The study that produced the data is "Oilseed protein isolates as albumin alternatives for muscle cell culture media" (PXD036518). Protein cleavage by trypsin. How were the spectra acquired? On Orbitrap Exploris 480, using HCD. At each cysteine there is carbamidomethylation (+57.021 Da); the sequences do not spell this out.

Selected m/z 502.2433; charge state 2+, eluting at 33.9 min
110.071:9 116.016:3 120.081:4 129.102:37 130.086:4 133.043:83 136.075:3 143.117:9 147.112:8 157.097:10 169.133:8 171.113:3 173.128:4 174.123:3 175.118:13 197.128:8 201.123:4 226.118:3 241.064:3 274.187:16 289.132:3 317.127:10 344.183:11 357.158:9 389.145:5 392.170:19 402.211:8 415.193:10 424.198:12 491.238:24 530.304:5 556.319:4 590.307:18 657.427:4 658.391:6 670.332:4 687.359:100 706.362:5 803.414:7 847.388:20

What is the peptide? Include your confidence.
GVCPVVGCR
Posterior probability: 99%
Could also be: -

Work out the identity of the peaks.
{"175.118": "y1", "392.170": "y3", "491.238": "y4", "590.307": "y5", "687.359": "y6", "344.183": "y6 2+", "847.388": "y7", "424.198": "y7 2+", "157.097": "b2", "317.127": "b3", "670.332": "y6-NH3", "129.102": "a2", "289.132": "a3", "169.133": "int PV-CO", "197.128": "int PV", "357.158": "int VCP", "133.043": "imm. C(cam)"}

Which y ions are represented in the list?
y1, y3, y4, y5, y6 and y7.

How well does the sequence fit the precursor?
Since the calculated m/z is 502.2442, the error works out to -1.9 ppm.